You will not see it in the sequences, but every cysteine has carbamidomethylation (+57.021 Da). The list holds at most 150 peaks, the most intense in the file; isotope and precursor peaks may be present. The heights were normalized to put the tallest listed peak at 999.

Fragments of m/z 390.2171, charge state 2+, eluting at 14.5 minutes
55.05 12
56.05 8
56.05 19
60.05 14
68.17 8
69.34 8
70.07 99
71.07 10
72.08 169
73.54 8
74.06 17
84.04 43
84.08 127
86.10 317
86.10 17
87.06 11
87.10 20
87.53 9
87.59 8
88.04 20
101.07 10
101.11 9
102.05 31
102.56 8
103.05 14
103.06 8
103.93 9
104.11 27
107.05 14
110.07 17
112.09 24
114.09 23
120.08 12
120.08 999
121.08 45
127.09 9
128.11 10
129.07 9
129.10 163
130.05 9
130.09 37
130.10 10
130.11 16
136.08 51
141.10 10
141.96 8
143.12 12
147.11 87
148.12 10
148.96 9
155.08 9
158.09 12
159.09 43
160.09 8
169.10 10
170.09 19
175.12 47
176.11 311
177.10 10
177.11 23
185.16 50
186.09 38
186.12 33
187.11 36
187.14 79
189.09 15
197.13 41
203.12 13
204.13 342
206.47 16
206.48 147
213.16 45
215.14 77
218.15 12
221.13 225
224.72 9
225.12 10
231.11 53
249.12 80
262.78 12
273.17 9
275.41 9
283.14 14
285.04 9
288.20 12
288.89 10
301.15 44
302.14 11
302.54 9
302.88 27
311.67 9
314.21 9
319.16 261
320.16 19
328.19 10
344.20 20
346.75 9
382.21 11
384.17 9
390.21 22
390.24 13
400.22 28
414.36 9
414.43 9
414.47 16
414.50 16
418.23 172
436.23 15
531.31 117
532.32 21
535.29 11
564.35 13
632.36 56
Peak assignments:
* 147.11 = y1
* 204.13 = y2
* 319.16 = y3
* 418.23 = y4
* 531.31 = y5
* 632.36 = y6
* 249.12 = b2
* 129.10 = y1-H2O
* 130.09 = y1-NH3
* 186.12 = y2-H2O
* 187.11 = y2-NH3
* 301.15 = y3-H2O
* 302.14 = y3-NH3
* 400.22 = y4-H2O
* 231.11 = b2-H2O
* 344.20 = b3-H2O
* 221.13 = a2
* 185.16 = int. IV-CO
* 187.14 = int. TI-CO
* 197.13 = int. TI-H2O
* 213.16 = int. IV
* 215.14 = int. TI
* 314.21 = int. TIV
* 328.19 = int. IVD
* 72.08 = immonium V
* 74.06 = immonium T
* 84.08 = immonium K-NH3
* 86.10 = immonium L/I
* 88.04 = immonium D
* 101.11 = immonium K
* 120.08 = immonium F
* 87.10 = immonium L/I M+1
* 121.08 = immonium F M+1
* 148.12 = y1 M+1
* 320.16 = y3 M+1
* 532.32 = y5 M+1
Proposed peptide: FTIVDGK
Match probability: 99%
Calculated monoisotopic mass: 778.4225 Da | Precursor error: -3.7 ppm | Explained intensity: 70% | Backbone bonds with an ion: 6 of 6 | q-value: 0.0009 | Precursor neutral mass: 778.420 Da

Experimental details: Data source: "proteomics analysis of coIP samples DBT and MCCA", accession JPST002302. The sample was obtained from Mus musculus. The sample: genotype: wild type; treatment: IgG control pull-down. The digestion used trypsin. The mass spectrometer used was Q Exactive, with HCD as the fragmentation method.